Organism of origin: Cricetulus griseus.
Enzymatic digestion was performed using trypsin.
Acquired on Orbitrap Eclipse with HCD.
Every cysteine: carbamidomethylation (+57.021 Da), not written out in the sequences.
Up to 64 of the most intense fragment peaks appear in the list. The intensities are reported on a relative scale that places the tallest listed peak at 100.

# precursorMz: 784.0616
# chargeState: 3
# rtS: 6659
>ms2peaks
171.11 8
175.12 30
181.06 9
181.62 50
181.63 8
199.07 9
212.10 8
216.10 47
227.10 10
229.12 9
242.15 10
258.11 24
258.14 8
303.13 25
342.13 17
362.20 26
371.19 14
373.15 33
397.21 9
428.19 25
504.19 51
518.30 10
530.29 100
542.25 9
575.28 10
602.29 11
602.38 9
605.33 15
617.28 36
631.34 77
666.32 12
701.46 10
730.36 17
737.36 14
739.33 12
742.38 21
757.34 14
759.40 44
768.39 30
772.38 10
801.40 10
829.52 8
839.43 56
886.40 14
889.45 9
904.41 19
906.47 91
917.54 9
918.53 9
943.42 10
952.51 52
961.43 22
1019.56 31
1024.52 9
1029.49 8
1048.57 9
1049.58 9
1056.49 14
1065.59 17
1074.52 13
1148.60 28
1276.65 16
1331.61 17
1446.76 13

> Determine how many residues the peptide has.
21 residues in total.

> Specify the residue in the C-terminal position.
Lysine, written K.

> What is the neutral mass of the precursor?
The m/z less the proton mass (1.00728), all multiplied by 3, is 2349.163 Da.

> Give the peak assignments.
y(3) 362.20; y(5) 530.29; y(6) 631.34; y(7) 759.40; y(8) 906.47; y(9) 1019.56; y(10) 1148.60; y(11) 1276.65; y(13) 1446.76; y(18)++ 1024.52; b(2) 216.10; b(3) 303.13; b(7) 757.34; b(8) 904.41; b(9) 961.43; b(10) 1074.52; b(12) 1331.61; y(2)-NH3 258.14; y(7)-NH3 742.38; y(7)-H2O++ 371.19; b(2)-NH3 199.07; b(7)-H2O 739.33; b(8)-H2O 886.40; b(9)-H2O 943.42; b(10)-H2O 1056.49; internal-GL 171.11; internal-PE 227.10; internal-DL 229.12; internal-LQ 242.15; internal-QE 258.11; internal-PED 342.13; internal-PEDLF 602.29

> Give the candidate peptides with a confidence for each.
SQSPEDLFGLQELFQTPASQK (99%)

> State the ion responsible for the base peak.
For m/z 530.29, the assignment is y(5): the last 5 residues (PASQK), charge 1+.

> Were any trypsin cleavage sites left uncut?
Missed sites: 0.